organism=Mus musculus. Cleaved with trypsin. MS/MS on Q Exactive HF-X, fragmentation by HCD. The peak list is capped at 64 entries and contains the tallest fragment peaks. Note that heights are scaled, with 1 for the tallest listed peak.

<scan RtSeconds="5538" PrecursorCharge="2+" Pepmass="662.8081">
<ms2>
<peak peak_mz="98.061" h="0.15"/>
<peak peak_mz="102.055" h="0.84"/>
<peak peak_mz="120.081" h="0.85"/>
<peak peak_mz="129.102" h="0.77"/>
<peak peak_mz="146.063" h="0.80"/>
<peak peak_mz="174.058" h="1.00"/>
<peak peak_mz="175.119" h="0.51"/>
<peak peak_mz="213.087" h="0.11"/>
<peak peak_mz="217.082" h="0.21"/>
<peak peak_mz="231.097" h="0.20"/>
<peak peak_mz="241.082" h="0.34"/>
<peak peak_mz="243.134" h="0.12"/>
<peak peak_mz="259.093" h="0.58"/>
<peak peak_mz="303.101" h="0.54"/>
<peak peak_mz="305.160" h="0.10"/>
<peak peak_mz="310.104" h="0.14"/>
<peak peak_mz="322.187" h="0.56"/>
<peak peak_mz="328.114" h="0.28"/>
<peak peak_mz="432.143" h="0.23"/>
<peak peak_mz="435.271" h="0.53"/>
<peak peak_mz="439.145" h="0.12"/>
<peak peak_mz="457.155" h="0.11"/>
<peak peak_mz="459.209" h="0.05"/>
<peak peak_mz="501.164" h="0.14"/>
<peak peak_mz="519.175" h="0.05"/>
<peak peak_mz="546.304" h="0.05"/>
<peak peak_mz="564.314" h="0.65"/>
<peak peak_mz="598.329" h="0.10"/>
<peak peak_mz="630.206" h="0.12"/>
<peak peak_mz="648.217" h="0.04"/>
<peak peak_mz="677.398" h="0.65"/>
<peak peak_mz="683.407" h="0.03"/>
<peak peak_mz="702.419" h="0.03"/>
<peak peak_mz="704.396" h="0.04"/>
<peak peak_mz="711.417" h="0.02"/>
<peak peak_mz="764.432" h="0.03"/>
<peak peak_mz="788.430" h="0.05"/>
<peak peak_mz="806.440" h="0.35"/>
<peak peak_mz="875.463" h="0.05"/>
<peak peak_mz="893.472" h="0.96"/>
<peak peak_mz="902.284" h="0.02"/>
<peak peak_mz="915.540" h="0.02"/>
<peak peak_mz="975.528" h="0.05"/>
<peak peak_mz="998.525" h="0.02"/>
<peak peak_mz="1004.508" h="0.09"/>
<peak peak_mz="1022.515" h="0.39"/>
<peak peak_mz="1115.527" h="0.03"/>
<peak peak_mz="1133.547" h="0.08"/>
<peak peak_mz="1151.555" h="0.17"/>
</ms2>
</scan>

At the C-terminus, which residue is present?
Arginine, symbol R.

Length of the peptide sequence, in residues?
The peptide is 10 residues long.

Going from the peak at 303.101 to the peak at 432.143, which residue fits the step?
Peak-to-peak difference 129.042; matches glutamate (E), residue mass 129.043.

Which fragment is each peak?
ion	m/z
y1 +R	175.119
y2 +F	322.187
y3 +I	435.271
y4 +E	564.314
y5 +L	677.398
y6 +E	806.440
y7 +S	893.472
y8 +E	1022.515
y9 +E	1151.555
b1 +[Acetyl]-M	174.058
b2 +E	303.101
b3 +E	432.143
b4 +S	519.175
b5 +E	648.217
y2-NH3	305.160
y4-H2O	546.304
y6-H2O	788.430
y7-H2O	875.463
y8-H2O	1004.508
y9-H2O	1133.547
b4-H2O	501.164
b5-H2O	630.206
a1	146.063
int ES	217.082
int EE-CO	231.097
int EE-H2O	241.082
int EL	243.134
int EE	259.093
int ESEL	459.209
imm E	102.055
imm F	120.081

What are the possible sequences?
* [Acetyl]-MEESELEIFR (99%)

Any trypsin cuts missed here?
No, none.